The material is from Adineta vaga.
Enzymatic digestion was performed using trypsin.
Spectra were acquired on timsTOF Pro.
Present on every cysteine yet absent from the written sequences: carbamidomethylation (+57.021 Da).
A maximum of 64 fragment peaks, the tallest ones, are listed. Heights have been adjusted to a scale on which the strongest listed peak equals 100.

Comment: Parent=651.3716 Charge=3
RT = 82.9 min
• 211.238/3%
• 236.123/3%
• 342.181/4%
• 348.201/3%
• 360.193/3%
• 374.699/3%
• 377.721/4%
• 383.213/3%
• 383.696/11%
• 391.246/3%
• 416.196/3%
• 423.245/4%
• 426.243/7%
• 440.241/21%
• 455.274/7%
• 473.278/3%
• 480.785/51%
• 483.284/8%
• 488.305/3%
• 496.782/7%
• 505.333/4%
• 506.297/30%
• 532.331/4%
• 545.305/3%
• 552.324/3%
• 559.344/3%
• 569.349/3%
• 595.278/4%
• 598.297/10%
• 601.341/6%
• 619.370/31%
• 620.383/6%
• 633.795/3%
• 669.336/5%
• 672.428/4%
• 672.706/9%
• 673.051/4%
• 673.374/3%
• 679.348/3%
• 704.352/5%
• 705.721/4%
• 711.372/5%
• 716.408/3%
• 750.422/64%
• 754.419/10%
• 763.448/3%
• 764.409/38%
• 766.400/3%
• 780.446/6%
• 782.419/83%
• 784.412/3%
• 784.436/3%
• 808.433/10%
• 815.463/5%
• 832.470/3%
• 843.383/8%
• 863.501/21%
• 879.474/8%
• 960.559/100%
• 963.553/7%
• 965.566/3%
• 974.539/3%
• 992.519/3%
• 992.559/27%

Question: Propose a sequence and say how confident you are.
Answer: IAPHLSYPLPIMLPVYK, 0.99

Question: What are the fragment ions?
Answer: 348.201 PHL internal | 360.193 PVY internal | 440.241 b8^2 | 473.278 LPVY internal | 480.785 y8^2 | 496.782 b9^2 | 506.297 y4 | 532.331 b5 | 545.305 b10^2 | 552.324 PLPIM internal | 598.297 PHLSY internal | 601.341 b6-18 | 750.422 y6 | 764.409 b7-18 | 782.419 b7 | 863.501 y7 | 879.474 b8 | 960.559 y8 | 974.539 b9-18 | 992.559 b9

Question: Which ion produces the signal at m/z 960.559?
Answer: The ion observed at m/z 960.559 is y8. It represents the last 8 residues (PIMLPVYK), charge 1+.